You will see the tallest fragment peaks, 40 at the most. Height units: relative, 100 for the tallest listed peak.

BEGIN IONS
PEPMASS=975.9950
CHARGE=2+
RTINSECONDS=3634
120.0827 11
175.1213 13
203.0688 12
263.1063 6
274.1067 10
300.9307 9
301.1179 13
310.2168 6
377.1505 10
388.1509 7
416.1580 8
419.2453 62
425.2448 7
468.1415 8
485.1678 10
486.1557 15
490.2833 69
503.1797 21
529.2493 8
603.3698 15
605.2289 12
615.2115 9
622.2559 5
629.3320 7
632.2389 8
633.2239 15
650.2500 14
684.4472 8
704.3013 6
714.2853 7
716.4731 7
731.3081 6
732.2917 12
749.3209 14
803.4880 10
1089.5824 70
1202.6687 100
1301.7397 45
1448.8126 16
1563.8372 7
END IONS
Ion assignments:
1202.6687 y11+
1089.5824 y10+
490.2833 y4+
419.2453 y3+
1301.7397 y12+
503.1797 b5+
1448.8126 y13+
633.2239 b6-NH3+
486.1557 b5-NH3+
603.3698 y5+
749.3209 b7+
650.2500 b6+
175.1213 y1+
301.1179 int. DAN
203.0688 b2+
732.2917 b7-NH3+
120.0827 F immonium
485.1678 b5-H2O+
377.1505 int. NDF
803.4880 y7+
274.1067 b3+
632.2389 b6-H2O+
1563.8372 y14+
388.1509 b4+
731.3081 b7-H2O+
263.1063 int. DF
622.2559 a6+
Likeliest peptide: SDANDFVIDGNSLIAPFR
Estimated confidence: secure, 99%
Modifications: none
Calculated monoisotopic mass: 1949.9483 Da
Error: +13.9 ppm
Matched intensity: 86%
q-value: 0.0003
Source protein: DNA polymerase III PolC-type (polC, A0AAW8RE42)
Location: 1367-1384
Organism: Carnobacterium divergens
Precursor neutral mass: 1949.975 Da
Order taken from the database: S1-D2, D9-N11, S12-L13, P16-F17

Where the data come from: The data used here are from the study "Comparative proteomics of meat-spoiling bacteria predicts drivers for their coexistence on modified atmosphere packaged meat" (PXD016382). Sample conditions: material: bacterial cells; medium: meat simulation medium; time: exponential growth phase. Peptides were generated by digestion with trypsin. Fragment spectra were generated by HCD and measured on Q Exactive HF-X.